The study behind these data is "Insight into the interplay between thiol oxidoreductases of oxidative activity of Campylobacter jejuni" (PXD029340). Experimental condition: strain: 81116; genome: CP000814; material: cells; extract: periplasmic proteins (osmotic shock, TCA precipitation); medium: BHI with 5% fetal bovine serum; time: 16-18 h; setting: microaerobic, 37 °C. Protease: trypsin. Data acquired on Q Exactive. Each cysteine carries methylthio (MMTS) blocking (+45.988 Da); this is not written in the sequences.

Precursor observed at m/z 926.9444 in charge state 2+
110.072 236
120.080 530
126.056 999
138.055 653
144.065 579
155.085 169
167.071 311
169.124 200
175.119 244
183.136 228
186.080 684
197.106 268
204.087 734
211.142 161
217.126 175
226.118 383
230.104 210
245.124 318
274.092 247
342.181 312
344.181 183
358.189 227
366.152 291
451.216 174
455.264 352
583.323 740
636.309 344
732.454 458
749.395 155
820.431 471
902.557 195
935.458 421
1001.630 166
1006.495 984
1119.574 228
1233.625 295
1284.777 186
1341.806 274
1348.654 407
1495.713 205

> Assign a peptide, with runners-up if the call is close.
SGVNFDNIADAIANFER
Chance of being right: 0.99

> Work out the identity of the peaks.
mz,ion
175.119,y1
636.309,y5
749.395,y6
820.431,y7
935.458,y8
1006.495,y9
1119.574,y10
1233.625,y11
1348.654,y12
1495.713,y13
226.118,b3-H2O
120.080,Imm-F

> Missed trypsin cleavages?
Zero.

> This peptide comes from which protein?
Cytochrome-c peroxidase (A9333_06535, A0A5T0DZ89), residues 174 to 190 (not unique: other genes encoding it, 13).

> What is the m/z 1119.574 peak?
For m/z 1119.574, the assignment is y10: the last 10 residues (IADAIANFER), charge 1+.